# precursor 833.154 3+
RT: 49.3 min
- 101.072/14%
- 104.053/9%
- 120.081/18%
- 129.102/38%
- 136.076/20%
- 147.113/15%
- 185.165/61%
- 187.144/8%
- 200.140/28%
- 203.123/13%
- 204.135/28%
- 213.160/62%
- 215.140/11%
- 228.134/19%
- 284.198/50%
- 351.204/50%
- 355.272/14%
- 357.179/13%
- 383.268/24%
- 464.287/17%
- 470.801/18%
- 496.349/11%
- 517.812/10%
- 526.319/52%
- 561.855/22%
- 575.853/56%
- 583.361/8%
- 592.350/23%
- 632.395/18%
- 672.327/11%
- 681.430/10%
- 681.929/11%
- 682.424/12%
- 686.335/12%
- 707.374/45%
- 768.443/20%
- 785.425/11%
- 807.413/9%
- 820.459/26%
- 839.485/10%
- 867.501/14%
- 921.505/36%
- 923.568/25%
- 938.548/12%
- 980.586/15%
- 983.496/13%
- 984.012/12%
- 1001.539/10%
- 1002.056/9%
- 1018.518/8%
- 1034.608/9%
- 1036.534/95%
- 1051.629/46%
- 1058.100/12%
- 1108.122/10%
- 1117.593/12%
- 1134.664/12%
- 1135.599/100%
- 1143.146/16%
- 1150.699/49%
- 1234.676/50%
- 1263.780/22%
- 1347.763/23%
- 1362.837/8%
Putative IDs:
1. LVAVLNANKQVLVVDTLDQIFGK: secure
PTMs: none
Formula: C114H193N29O33
Stretches of unproven order: L1-V2, N6-A7, N8-K9
Peak labels:
* 147.113 = y1
* 204.135 = y2
* 351.204 = y3
* 464.287 = y4
* 592.350 = y5
* 707.374 = y6
* 820.459 = y7
* 921.505 = y8
* 1036.534 = y9
* 1135.599 = y10
* 1234.676 = y11
* 1347.763 = y12
* 1058.100 = y19++
* 1143.146 = y21++
* 213.160 = b2
* 284.198 = b3
* 383.268 = b4
* 496.349 = b5
* 681.430 = b7
* 923.568 = b9
* 1051.629 = b10
* 526.319 = b10++
* 1150.699 = b11
* 575.853 = b11++
* 1263.780 = b12
* 632.395 = b12++
* 1362.837 = b13
* 681.929 = b13++
* 129.102 = y1-H2O
* 1018.518 = y9-H2O
* 1117.593 = y10-H2O
* 1034.608 = b10-NH3
* 185.165 = a2
* 355.272 = a4
* 187.144 = TL-CO internal
* 200.140 = LN-CO internal
* 215.140 = TL internal
* 228.134 = LN internal
* 357.179 = LDQ internal
* 101.072 = immonium Q
* 120.081 = immonium F
* 682.424 = b13++ isotope

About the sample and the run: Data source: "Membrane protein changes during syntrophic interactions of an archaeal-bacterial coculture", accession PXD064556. Species listed for the study: Nitratidesulfovibrio vulgaris str. Hildenborough and Methanococcus maripaludis S2. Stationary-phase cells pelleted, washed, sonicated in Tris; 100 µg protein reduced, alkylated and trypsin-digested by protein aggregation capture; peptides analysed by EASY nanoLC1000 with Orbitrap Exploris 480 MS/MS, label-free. Sample details: treatment: monoculture; material: whole cells; medium: CCMA medium, anaerobic, 37 °C; time: stationary phase. The sample was digested using trypsin. The mass spectrometer used was Orbitrap Exploris 480, with HCD as the fragmentation method.